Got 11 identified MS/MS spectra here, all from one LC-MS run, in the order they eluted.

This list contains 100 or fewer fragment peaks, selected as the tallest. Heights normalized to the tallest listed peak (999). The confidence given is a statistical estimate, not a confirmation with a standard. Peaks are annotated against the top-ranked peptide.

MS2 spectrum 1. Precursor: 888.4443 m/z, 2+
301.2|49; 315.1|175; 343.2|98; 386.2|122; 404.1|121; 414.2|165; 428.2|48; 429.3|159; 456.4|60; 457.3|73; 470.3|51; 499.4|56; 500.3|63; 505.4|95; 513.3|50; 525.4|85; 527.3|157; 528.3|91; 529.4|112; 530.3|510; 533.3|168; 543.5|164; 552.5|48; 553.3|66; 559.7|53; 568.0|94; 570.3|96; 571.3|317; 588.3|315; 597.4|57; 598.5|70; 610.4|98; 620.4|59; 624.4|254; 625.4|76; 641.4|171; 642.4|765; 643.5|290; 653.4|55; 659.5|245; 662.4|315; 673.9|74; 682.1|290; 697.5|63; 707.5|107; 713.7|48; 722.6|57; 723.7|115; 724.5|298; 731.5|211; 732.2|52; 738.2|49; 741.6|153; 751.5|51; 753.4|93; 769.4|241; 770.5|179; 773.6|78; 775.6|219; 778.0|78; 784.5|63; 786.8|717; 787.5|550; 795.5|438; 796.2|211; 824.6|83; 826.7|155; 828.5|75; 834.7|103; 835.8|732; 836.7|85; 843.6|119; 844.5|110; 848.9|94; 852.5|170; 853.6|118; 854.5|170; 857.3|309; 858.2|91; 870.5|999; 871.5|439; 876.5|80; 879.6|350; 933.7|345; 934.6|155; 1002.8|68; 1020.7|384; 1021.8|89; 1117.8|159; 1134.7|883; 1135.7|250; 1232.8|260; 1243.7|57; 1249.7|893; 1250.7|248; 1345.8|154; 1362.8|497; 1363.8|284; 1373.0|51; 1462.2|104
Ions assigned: {"y11+": 1249.7, "y10+": 1134.7, "b6+": 642.4, "y12+": 1362.8, "y14++": 795.5, "y9+": 1020.7, "parent-H2O++": 879.6, "y8+": 933.7, "y5+": 662.4, "b6+ isotope": 643.5, "y12++": 682.1, "y12+ isotope": 1363.8, "b6-H2O+": 624.4, "y10+ isotope": 1135.7, "y11+ isotope": 1250.7, "y6+": 775.6, "y13++": 731.5, "b3+": 315.1, "y4+": 533.3, "b4+": 414.2, "b5+": 527.3, "y8+ isotope": 934.6, "b8+": 843.6, "y10++": 568.0, "y9+ isotope": 1021.8, "y7+": 876.5, "y13-H2O++": 722.6, "b12+": 1243.7, "a5+": 499.4}
Call: ADQVIDNSGTLEETKR 99%
Cleavages seen: 11 of 15; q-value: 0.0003; Protein: Dephospho-CoA kinase (coaE, O34932); Protein positions: 172-187; Taxon: Bacillus subtilis

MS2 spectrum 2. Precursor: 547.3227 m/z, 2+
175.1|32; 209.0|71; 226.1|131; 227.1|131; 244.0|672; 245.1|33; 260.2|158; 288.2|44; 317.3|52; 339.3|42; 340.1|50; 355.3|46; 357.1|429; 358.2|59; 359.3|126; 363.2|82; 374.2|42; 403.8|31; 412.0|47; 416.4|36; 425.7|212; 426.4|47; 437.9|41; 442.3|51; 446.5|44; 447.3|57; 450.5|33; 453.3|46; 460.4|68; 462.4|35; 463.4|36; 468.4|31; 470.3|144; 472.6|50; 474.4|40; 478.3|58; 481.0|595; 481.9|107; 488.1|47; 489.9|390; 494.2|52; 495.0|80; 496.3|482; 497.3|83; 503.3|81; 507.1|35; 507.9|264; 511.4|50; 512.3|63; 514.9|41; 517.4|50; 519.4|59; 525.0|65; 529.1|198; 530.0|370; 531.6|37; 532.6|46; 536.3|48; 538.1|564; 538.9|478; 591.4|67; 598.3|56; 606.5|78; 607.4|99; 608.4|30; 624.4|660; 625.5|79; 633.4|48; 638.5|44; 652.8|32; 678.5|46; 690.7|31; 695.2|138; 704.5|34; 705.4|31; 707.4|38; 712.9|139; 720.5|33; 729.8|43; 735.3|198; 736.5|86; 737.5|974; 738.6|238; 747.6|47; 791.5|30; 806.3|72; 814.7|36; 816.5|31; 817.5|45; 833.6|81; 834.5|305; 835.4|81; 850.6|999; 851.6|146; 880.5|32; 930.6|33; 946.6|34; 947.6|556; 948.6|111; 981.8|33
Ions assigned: {"y7+": 850.6, "y6+": 737.5, "b2+": 244.0, "y5+": 624.4, "parent-H2O++": 538.1, "b8+": 947.6, "y4+": 496.3, "b3+": 357.1, "y8++": 489.9, "b7+": 834.5, "y6+ isotope": 738.6, "y7++": 425.7, "b6+": 735.3, "y2+": 260.2, "y7+ isotope": 851.6, "b4+": 470.3, "b2-NH3+": 227.1, "b2-H2O+": 226.1, "y3+": 359.3, "b8+ isotope": 948.6, "y5-NH3+": 607.4, "y4+ isotope": 497.3, "y7-NH3+": 833.6, "b7+ isotope": 835.4, "y5+ isotope": 625.5, "b3+ isotope": 358.2, "b5+": 598.3, "a4+": 442.3, "b3-NH3+": 340.1, "b7-NH3+": 817.5, "a6+": 707.4, "y6-NH3+": 720.5, "b8-NH3+": 930.6, "y5-NH3+ isotope": 608.4}
Call: DQLLQHVIK 99%
Cleavages seen: 8 of 8; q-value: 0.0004; Protein: Protein RocB (rocB, P39635); Protein positions: 438-446; Taxon: Bacillus subtilis

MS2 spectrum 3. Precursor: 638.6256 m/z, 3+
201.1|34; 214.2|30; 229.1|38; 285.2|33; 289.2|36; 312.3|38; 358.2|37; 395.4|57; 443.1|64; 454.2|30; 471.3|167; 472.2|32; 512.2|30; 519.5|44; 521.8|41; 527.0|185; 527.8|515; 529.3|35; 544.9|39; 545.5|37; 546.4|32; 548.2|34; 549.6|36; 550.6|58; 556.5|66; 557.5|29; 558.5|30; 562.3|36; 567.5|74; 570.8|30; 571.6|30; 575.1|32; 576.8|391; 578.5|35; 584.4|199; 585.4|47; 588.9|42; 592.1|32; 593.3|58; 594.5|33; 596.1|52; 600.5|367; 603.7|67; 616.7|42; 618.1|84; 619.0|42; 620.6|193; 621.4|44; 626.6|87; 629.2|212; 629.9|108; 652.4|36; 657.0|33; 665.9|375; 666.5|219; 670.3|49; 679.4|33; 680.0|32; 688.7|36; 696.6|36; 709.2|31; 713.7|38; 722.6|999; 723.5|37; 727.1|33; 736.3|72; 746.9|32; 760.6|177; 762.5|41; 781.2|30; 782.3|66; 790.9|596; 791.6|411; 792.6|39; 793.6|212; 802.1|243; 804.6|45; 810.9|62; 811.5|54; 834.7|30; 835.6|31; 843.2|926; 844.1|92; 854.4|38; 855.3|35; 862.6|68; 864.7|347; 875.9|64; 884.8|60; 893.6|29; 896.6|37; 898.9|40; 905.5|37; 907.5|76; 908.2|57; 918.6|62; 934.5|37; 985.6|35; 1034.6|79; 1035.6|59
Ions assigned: {"y11++": 722.6, "y12++": 790.9, "y12+++": 527.8, "y13+++": 576.8, "y10++": 665.9, "y14+++": 600.5, "y13++": 864.7, "b13-H2O++": 802.1, "b5+ or y9++": 584.4, "y8++": 527.0, "b12++": 760.6, "b4+": 471.3, "y3+": 395.4, "y5+": 652.4, "b4+ isotope": 472.2}
Call: DAFHIYDRDEQETFK 99%
Cleavages seen: 8 of 14; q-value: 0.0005; Protein: Uncharacterized protein YxjI (yxjI, P94352); Protein positions: 15-29; Taxon: Bacillus subtilis

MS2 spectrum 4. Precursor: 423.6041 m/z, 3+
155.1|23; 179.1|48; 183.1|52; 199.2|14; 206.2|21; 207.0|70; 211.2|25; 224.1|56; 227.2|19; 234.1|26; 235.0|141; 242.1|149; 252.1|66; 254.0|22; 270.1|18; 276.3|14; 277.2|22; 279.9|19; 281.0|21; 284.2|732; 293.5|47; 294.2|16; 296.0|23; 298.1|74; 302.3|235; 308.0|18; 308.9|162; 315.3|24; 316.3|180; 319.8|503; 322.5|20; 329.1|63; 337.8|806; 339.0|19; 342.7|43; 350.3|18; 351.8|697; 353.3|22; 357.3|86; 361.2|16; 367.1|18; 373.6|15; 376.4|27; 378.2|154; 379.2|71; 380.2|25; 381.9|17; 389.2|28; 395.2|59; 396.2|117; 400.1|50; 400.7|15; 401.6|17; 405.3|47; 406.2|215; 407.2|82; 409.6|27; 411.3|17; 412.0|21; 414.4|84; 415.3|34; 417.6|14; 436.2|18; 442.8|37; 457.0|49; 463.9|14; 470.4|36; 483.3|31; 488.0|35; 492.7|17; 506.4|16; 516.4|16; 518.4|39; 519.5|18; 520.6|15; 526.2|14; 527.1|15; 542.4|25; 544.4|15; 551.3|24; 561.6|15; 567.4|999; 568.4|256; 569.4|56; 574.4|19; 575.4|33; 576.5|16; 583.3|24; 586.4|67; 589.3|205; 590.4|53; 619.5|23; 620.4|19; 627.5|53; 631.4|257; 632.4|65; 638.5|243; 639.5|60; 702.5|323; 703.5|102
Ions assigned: {"y5+": 567.4, "y5++": 284.2, "b6++": 351.8, "y6++": 319.8, "b6+": 702.5, "b5+": 631.4, "y5+ isotope": 568.4, "y6+": 638.5, "b5++": 316.3, "b6+ isotope": 703.5, "y3+": 357.3, "b5+ isotope": 632.4, "y6+ isotope": 639.5, "b3+": 405.3, "b4+": 518.4, "y4+": 470.4, "b4+ isotope": 519.5}
Call: FKELIAPLPLK 99%
Cleavages seen: 6 of 10; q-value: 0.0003; Protein: Alanine racemase 1 (alr1, P10725); Protein positions: 186-196; Taxon: Bacillus subtilis

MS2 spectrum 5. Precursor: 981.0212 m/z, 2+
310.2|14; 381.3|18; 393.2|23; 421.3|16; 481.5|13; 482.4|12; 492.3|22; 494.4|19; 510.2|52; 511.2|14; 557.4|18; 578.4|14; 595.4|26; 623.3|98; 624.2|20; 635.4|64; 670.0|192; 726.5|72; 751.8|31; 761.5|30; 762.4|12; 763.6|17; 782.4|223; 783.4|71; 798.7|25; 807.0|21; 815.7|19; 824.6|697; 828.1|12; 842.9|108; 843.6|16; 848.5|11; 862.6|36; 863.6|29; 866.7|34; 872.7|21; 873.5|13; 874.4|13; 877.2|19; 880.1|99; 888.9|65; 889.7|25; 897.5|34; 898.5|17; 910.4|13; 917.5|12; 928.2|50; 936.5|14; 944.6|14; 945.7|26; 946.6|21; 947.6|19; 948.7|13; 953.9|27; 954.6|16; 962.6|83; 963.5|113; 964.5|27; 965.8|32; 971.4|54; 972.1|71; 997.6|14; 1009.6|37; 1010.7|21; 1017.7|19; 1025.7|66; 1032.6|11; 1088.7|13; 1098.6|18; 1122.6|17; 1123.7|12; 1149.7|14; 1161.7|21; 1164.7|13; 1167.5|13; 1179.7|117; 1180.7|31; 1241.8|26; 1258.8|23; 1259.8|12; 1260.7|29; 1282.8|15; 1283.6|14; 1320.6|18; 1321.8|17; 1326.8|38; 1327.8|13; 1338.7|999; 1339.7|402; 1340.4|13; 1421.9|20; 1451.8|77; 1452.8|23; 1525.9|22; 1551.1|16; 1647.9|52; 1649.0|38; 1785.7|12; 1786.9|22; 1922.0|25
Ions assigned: {"y11+": 1338.7, "y14++": 824.6, "y11+ isotope": 1339.7, "y6+": 782.4, "y11++": 670.0, "b11+": 1179.7, "y15-H2O++": 880.1, "b6+": 623.3, "y12+": 1451.8, "y12++": 726.5, "parent-H2O++": 972.1, "y6+ isotope": 783.4, "y8+": 1025.7, "y15++": 888.9, "y5+": 635.4, "y14+": 1647.9, "b5+": 510.2, "b12+": 1326.8, "y14+ isotope": 1649.0, "y7+": 897.5, "b11+ isotope": 1180.7, "y10+": 1241.8, "a6+": 595.4, "y16++": 945.7, "y12+ isotope": 1452.8, "b4-H2O+": 393.2, "b5-H2O+": 492.3, "b16+": 1786.9, "b11-H2O+": 1161.7, "b6+ isotope": 624.2, "y7+ isotope": 898.5, "b5+ isotope": 511.2, "b12+ isotope": 1327.8}
Call: ALEPVIPSEKDFPYTVR 99%
Cleavages seen: 11 of 16; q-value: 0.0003; Protein: Polyribonucleotide nucleotidyltransferase (pnp, P50849); Protein positions: 411-427; Taxon: Bacillus subtilis

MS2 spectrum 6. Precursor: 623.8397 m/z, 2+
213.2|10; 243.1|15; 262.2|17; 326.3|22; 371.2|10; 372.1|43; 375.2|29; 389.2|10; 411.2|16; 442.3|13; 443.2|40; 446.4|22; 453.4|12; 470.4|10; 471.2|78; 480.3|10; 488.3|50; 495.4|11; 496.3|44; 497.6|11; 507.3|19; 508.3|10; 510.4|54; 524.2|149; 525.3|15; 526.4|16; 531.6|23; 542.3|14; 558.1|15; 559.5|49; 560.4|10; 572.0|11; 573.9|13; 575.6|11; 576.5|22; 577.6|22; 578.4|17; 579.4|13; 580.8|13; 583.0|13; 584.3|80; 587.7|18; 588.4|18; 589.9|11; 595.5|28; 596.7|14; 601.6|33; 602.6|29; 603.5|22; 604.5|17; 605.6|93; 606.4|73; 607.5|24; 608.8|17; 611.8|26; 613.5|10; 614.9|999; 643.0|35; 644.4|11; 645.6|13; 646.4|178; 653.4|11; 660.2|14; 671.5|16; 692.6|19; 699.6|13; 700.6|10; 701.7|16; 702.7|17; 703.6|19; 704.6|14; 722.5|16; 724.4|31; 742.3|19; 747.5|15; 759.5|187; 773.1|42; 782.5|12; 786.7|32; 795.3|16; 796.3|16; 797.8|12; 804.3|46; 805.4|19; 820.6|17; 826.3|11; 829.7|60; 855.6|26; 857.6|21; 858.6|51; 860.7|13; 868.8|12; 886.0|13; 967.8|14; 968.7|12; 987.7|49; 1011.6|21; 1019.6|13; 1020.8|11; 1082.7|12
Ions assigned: {"parent-H2O++": 614.9, "y7+ or b7+": 759.5, "y6+": 646.4, "b5-NH3+": 584.3, "b4-NH3+": 471.2, "y8+": 858.6, "y9+": 987.7, "y5+": 559.5, "b3-NH3+": 372.1, "y3+": 375.2, "b8-NH3+": 855.6, "y5+ isotope": 560.4}
Call: QMEVLSAIIDK 99%
Cleavages seen: 5 of 10; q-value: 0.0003; Protein: Polyisoprenyl-teichoic acid--peptidoglycan teichoic acid transferase TagT (tagT, Q7WY78); Protein positions: 231-241; Taxon: Bacillus subtilis

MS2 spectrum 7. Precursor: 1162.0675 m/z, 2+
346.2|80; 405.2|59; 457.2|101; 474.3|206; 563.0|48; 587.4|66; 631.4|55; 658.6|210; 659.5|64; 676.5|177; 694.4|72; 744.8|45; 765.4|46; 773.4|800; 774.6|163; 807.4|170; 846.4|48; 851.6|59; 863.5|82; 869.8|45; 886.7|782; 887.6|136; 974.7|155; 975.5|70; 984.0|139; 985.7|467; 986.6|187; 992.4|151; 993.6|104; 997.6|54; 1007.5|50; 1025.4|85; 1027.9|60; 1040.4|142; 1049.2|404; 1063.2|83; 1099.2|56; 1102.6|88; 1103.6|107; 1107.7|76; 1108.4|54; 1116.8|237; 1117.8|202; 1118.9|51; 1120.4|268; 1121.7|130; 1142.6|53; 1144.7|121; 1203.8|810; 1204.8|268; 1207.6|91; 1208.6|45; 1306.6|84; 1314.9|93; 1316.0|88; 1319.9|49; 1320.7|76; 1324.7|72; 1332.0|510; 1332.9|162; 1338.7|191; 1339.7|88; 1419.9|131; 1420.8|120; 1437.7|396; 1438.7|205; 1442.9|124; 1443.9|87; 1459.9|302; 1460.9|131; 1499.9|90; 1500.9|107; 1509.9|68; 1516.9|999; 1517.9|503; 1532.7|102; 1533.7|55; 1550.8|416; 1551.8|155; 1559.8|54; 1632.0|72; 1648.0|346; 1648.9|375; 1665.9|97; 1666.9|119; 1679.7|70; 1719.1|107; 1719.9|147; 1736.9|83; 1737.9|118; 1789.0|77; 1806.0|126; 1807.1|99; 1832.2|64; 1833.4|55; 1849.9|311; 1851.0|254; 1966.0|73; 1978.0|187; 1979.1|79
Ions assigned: {"y15+": 1516.9, "y12+": 1203.8, "y8+": 773.4, "y9+": 886.7, "y13+": 1332.0, "y15+ isotope": 1517.9, "y10+": 985.7, "b14+": 1550.8, "y20++": 1049.2, "b13+": 1437.7, "y16+ isotope": 1648.9, "y16+": 1648.0, "b17+": 1849.9, "y14+": 1459.9, "y12+ isotope": 1204.8, "b10+": 1120.4, "b17+ isotope": 1851.0, "y11+": 1116.8, "y7+": 658.6, "y5+": 474.3, "b13+ isotope": 1438.7, "y11+ isotope": 1117.8, "b12+": 1338.7, "y10+ isotope": 986.6, "b18+": 1978.0, "b6+": 676.5, "b7+": 807.4, "y8+ isotope": 774.6, "y13+ isotope": 1332.9, "b14+ isotope": 1551.8, "b9-H2O+ or y19-H2O++": 974.7, "b9+": 992.4, "b16-NH3+": 1719.9, "y9+ isotope": 887.6, "y14+ isotope": 1460.9, "y18+": 1806.0, "y14-NH3+": 1442.9, "b15+ isotope": 1666.9, "b10-NH3+": 1103.6, "y17+": 1719.1, "b14-H2O+": 1532.7, "y5-NH3+": 457.2, "y18+ isotope": 1807.1, "b15+": 1665.9, "b11+": 1207.6, "y15-NH3+": 1499.9, "b10-H2O+": 1102.6, "b12+ isotope": 1339.7, "y14-NH3+ isotope": 1443.9, "b16+": 1736.9, "y4+": 346.2, "b18+ isotope": 1979.1, "y18-NH3+": 1789.0, "b12-H2O+": 1320.7, "y19+": 1966.0, "y7+ isotope": 659.5, "b8-H2O+": 846.4, "b11+ isotope": 1208.6}
Call: IIMC(+57.02)SAMGQQSMVIDAIQAGAK 99%
Cleavages seen: 17 of 21; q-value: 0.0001; Protein: Chemotaxis protein CheY (cheY, P24072); Protein positions: 78-99; Taxon: Bacillus subtilis

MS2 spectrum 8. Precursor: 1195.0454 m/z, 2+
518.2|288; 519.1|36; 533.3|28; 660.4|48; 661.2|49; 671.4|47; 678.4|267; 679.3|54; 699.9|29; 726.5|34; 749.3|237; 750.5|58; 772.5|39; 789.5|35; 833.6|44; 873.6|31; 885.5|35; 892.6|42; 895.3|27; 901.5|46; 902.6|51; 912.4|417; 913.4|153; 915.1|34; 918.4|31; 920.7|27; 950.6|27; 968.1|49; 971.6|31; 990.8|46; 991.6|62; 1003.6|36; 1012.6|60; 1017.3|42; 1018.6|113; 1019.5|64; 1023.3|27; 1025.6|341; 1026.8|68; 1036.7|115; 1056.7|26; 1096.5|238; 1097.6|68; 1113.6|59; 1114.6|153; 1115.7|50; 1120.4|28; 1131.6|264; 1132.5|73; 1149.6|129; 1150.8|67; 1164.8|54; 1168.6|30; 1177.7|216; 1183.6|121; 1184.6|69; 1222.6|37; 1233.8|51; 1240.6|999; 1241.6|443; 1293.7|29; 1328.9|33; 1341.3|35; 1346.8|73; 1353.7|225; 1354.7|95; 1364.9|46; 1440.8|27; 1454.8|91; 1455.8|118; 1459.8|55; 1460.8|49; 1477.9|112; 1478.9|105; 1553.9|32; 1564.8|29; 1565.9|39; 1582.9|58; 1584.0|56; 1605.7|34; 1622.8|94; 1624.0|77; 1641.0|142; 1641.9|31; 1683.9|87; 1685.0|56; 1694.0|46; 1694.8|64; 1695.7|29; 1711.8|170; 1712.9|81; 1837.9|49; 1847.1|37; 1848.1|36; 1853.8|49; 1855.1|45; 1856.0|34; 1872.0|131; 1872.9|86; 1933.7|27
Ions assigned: {"y12+": 1240.6, "y12+ isotope": 1241.6, "y8+": 912.4, "y9+": 1025.6, "y5+": 518.2, "y6+ or a6+": 678.4, "b10-H2O+": 1131.6, "y10+": 1096.5, "y7+": 749.3, "y13+": 1353.7, "b16+": 1711.8, "y8+ isotope": 913.4, "b15+": 1641.0, "b17+": 1872.0, "b10+": 1149.6, "y11+": 1183.6, "b9+ or y19-H2O++": 1036.7, "b9-H2O+": 1018.6, "b14+": 1477.9, "b14+ isotope": 1478.9, "y13+ isotope": 1354.7, "b15-H2O+": 1622.8, "y14+": 1454.8, "y16+": 1683.9, "b17+ isotope": 1872.9, "b16+ isotope": 1712.9, "b13-H2O+": 1346.8, "y11+ isotope": 1184.6, "y10+ isotope": 1097.6, "b10+ isotope": 1150.8, "b16-NH3+": 1694.8, "y15+": 1582.9, "y16+ isotope": 1685.0, "y15+ isotope": 1584.0, "b14-H2O+": 1459.8, "b17-H2O+": 1853.8, "y6-H2O+": 660.4, "b13+": 1364.9, "b16-H2O+": 1694.0, "y15-NH3+": 1565.9, "y12-H2O+": 1222.6, "y5+ isotope": 519.1, "b7-H2O+": 789.5, "b8-NH3+": 918.4, "b15+ isotope": 1641.9, "b16-NH3+ isotope": 1695.7, "y15-H2O+": 1564.8, "b12+": 1293.7}
Call: DALNEYTQTIGSALYAC(+57.02)PGGC(+57.02)K 99%
Cleavages seen: 12 of 21; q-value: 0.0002; Protein: Deferrochelatase (efeB, P39597); Protein positions: 383-404; Taxon: Bacillus subtilis

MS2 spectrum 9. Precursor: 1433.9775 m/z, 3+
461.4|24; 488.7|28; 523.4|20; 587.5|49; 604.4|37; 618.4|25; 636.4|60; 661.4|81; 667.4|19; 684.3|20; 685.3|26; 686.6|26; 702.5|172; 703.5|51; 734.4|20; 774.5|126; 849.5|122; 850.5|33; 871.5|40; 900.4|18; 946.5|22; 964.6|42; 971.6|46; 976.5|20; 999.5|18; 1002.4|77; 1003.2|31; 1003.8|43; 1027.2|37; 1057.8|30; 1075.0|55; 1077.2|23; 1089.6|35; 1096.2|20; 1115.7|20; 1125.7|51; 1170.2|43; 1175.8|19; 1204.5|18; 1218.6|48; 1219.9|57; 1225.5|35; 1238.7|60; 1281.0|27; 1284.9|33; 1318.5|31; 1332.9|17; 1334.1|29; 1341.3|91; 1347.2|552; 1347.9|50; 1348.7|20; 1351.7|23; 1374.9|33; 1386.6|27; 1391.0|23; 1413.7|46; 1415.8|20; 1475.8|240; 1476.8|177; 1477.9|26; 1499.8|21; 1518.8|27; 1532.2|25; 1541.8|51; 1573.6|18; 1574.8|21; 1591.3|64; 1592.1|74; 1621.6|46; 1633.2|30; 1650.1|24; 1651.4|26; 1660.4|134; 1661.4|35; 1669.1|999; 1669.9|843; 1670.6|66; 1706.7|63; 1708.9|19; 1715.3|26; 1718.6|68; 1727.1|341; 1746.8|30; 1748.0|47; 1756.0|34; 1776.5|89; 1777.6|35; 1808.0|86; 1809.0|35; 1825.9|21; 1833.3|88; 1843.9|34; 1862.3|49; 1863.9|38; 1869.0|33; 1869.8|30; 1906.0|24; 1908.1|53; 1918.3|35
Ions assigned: {"y30++": 1669.1, "y13+": 1475.8, "y13+ isotope": 1476.8, "y6+": 774.5, "b7+": 849.5, "b16-H2O+": 1808.0, "y5+": 661.4, "b5+": 636.4, "y10+": 1218.6, "b8+": 964.6, "y7-H2O+": 871.5, "y4+": 604.4, "b16-H2O+ isotope": 1809.0, "b7+ isotope": 850.5, "b5-H2O+": 618.4, "y17+": 1906.0, "b8-H2O+": 946.5, "b16+": 1825.9, "b4+": 523.4}
Call: FDPYINVDPGTMSPYQHGEVFVTDDGAETDLDLGHYER 90%
Cleavages seen: 11 of 37; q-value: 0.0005; Protein: CTP synthase (pyrG, P13242); Protein positions: 40-77; Taxon: Bacillus subtilis

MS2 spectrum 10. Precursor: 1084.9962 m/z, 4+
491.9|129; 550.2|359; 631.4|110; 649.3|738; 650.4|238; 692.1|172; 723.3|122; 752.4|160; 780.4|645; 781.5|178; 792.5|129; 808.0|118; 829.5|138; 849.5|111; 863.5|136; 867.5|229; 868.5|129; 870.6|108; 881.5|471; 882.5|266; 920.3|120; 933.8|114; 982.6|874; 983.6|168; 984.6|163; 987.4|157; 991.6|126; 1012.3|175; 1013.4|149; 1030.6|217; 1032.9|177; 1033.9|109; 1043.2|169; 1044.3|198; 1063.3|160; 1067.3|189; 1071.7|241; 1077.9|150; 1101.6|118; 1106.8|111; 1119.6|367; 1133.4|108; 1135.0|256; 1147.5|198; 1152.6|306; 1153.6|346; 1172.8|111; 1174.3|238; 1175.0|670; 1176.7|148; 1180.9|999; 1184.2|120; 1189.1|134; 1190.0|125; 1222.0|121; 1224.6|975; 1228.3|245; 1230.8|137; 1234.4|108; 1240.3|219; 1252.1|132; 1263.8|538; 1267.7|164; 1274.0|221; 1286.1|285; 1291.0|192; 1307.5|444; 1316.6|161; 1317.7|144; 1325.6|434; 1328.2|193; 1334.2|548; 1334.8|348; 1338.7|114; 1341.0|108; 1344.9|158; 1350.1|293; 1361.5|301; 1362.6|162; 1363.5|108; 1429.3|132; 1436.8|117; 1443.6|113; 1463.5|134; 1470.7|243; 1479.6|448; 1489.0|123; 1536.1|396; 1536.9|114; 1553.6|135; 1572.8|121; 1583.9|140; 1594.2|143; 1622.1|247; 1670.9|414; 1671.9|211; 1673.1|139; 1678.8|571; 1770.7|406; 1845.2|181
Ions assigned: {"b22-H2O++": 1224.6, "y8+": 982.6, "y5+": 649.3, "y6+": 780.4, "y24++": 1334.2, "y7+": 881.5, "y13+ or b27++": 1479.6, "b15+": 1670.9, "b28++": 1536.1, "y4+": 550.2, "y10+": 1152.6, "b12+": 1361.5, "y7+ isotope": 882.5, "b30++": 1622.1, "y5+ isotope": 650.4, "b8+": 867.5, "y22++": 1240.3, "b9+": 1030.6, "b15+ isotope": 1671.9, "y19++": 1044.3, "y23++": 1291.0, "b34++": 1845.2, "y6+ isotope": 781.5, "y8+ isotope": 983.6, "y11+": 1267.7, "b12+ isotope": 1362.6, "b7+": 752.4, "b21++": 1176.7, "y7-H2O+": 863.5, "y28++": 1553.6, "y8++": 491.9, "b8+ isotope": 868.5, "y27++": 1489.0, "y5-H2O+": 631.4}
Call: TSMYGVLDYSDEPLVSTDYNTNPHSAVIDGLTTMVMEDR 90%
Cleavages seen: 18 of 38; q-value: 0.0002; Protein: Glyceraldehyde-3-phosphate dehydrogenase 2 (gapB, O34425); Protein positions: 267-305; Taxon: Bacillus subtilis

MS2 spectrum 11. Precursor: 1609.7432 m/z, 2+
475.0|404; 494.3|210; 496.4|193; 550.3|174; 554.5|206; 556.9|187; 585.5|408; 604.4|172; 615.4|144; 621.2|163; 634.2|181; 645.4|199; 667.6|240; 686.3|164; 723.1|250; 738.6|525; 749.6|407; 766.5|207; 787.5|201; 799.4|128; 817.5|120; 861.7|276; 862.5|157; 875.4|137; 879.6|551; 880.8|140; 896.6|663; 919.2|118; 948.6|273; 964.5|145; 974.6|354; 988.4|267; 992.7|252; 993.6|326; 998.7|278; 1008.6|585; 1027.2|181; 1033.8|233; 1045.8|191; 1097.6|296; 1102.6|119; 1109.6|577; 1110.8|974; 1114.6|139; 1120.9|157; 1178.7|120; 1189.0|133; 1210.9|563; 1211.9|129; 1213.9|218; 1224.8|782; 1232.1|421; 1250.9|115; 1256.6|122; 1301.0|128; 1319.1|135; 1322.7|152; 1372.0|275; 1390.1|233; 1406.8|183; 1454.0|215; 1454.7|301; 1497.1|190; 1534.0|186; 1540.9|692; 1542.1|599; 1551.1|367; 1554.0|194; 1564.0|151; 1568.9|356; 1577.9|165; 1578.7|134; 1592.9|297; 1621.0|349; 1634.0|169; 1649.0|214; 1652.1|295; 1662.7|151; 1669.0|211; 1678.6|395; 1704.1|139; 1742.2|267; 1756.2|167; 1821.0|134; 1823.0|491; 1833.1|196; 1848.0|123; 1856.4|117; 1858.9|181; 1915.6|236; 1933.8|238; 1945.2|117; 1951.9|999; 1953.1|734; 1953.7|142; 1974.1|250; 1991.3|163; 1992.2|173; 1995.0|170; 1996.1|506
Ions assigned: {"y18+": 1951.9, "y11+": 1224.8, "y18+ isotope": 1953.1, "y15+": 1540.9, "y7+": 896.6, "y10+": 1109.6, "b11+": 1210.9, "b8+": 879.6, "b17+": 1823.0, "y6+": 749.6, "b14+": 1551.1, "b9-H2O+": 974.6, "b9+": 992.7, "y14+": 1454.0, "y16+": 1669.0, "b19+": 1995.0, "y12-NH3+": 1322.7, "a9+": 964.5, "b11+ isotope": 1211.9}
Call: LPDFAGDYIFAGPWQSGGDDGGVFESSIWK 90%
Cleavages seen: 12 of 29; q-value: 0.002; Protein: Iron(3+)-hydroxamate-binding protein FhuD (fhuD, P37580); Protein positions: 247-276; Taxon: Bacillus subtilis

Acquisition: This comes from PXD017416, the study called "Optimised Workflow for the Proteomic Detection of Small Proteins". Biological source: Bacillus subtilis subsp. subtilis str. 168. Conditions of this sample: strain: 168 trp+; material: cells; extract: trypsin digest; method: LTQ Orbitrap Elite, CID. The proteins were cleaved with trypsin. Fragmentation was done with CID. MS2 resolution: low (0.5 m/z tolerance).